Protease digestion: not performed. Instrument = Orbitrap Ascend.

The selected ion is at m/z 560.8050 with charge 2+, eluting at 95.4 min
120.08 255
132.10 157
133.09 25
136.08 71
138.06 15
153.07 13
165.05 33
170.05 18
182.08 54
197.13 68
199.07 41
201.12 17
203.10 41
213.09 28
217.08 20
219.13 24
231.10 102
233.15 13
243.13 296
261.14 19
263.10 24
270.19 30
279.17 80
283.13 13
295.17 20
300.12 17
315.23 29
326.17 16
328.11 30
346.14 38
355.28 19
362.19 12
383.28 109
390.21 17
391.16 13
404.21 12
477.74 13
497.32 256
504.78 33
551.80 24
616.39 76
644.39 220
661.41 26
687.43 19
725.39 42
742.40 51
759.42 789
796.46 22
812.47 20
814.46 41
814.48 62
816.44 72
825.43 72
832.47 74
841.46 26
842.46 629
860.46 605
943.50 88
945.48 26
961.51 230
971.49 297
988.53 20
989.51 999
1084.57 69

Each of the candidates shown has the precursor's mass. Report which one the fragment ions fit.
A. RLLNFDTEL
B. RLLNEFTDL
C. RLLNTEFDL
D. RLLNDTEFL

Answer: A
Series b and y, matched ions: 10 for A, 5 for B, 5 for C and 6 for D.

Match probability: 99%
Ions assigned: 120.08 [imm. F] | 132.10 [y1+] | 199.07 [internal DT-H2O] | 203.10 [internal TE-CO] | 213.09 [internal TE-H2O] | 217.08 [internal DT] | 231.10 [internal TE] | 243.13 [y2-H2O+] | 261.14 [y2+] | 263.10 [internal FD] | 270.19 [b2+] | 355.28 [a3+] | 362.19 [y3+] | 383.28 [b3+] | 497.32 [b4+] | 551.80 [precursor-H2O++] | 616.39 [a5+] | 644.39 [b5+] | 759.42 [b6+] | 832.47 [a7+] | 842.46 [b7-H2O+] | 860.46 [b7+] | 961.51 [a8+] | 971.49 [b8-H2O+] | 989.51 [b8+]